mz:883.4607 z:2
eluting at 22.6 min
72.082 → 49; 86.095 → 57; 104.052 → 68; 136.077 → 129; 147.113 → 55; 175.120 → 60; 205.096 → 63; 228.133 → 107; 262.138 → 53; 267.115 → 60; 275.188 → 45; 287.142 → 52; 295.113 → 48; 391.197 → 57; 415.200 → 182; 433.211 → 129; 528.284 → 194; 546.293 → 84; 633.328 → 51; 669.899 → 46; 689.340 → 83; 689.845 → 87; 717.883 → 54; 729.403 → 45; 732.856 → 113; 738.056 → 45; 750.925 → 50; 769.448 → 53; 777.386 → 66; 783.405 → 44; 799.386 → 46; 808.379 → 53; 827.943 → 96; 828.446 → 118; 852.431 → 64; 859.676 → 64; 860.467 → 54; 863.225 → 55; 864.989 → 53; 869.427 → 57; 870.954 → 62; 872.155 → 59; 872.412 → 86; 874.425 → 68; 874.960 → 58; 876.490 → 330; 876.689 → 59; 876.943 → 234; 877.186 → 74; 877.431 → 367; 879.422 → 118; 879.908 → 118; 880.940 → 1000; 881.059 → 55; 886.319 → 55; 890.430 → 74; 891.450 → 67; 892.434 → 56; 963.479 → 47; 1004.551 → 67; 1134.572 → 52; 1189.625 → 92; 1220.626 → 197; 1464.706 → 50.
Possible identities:
1. SLMTISEQPSAYLAVR [firm, 99%]
Mods: none; Formula: C77H128N20O25S; Calculated monoisotopic mass: 1764.9080 Da; Mass error: -0.7 ppm; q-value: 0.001; From protein: Cylicin N-terminal domain-containing protein (LOC100062681, A0A3Q2IFN4); Organism: Equus caballus; Precursor neutral mass: 1764.907 Da
What each peak is:
mz,ion
72.082,imm(V)
86.095,imm(L/I)
104.052,imm(M)
136.077,imm(Y)
175.120,y1
415.200,b4-H2O
433.211,b4
528.284,b5-H2O
546.293,b5
633.328,b6
717.883,y13(2+)
783.405,y14(2+)
872.412,b8-H2O
876.490,y8
890.430,b8
1004.551,y9
1220.626,y11

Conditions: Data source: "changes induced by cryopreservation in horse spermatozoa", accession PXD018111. organism=Equus caballus. Colloid-centrifuged sperm washed in PBS, lysed in urea/thiourea/C7Bz0 buffer, reduced with DTT, alkylated with IAA, trypsin digested; Agilent 1290 UHPLC on AdvanceBio Peptide Mapping column, Agilent 6550 Q-TOF, positive ESI, auto MS/MS. Recorded for this sample: material: spermatozoa; method: UHPLC-Q-TOF MS/MS, positive mode. The protease used was trypsin. Spectra were acquired by CID fragmentation.